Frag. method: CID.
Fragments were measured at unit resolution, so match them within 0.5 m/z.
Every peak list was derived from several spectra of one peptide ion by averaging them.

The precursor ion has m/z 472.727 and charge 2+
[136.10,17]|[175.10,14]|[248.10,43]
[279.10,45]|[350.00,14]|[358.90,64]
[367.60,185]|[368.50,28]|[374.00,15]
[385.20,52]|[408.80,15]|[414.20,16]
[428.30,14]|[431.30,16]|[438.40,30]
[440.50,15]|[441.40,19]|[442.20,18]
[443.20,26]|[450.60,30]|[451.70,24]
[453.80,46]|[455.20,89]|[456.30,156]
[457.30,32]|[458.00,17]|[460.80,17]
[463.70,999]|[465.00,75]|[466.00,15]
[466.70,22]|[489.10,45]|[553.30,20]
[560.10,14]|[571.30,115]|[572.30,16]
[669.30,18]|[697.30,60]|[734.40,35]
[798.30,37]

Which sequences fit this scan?
1. Q[Gln->pyro-Glu]VYDAHTK | 0.99

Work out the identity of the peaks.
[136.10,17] [Y immonium]|[175.10,14] [unknown]|[248.10,43] [y2]
[279.10,45] [unknown]|[350.00,14] [unknown]|[358.90,64] [unknown]
[367.60,185] [y6²⁺]|[368.50,28] [unknown]|[374.00,15] [unknown]
[385.20,52] [y3]|[408.80,15] [unknown]|[414.20,16] [unknown]
[428.30,14] [unknown]|[431.30,16] [unknown]|[438.40,30] [unknown]
[440.50,15] [unknown]|[441.40,19] [unknown]|[442.20,18] [unknown]
[443.20,26] [unknown]|[450.60,30] [unknown]|[451.70,24] [unknown]
[453.80,46] [unknown]|[455.20,89] [unknown]|[456.30,156] [y4]
[457.30,32] [y4+i]|[458.00,17] [unknown]|[460.80,17] [unknown]
[463.70,999] [precursor-H2O²⁺]|[465.00,75] [unknown]|[466.00,15] [unknown]
[466.70,22] [unknown]|[489.10,45] [b4]|[553.30,20] [unknown]
[560.10,14] [unknown]|[571.30,115] [y5]|[572.30,16] [y5+i]
[669.30,18] [unknown]|[697.30,60] [b6]|[734.40,35] [y6]
[798.30,37] [b7]

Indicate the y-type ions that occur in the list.
y2, y3, y4, y5 and y6.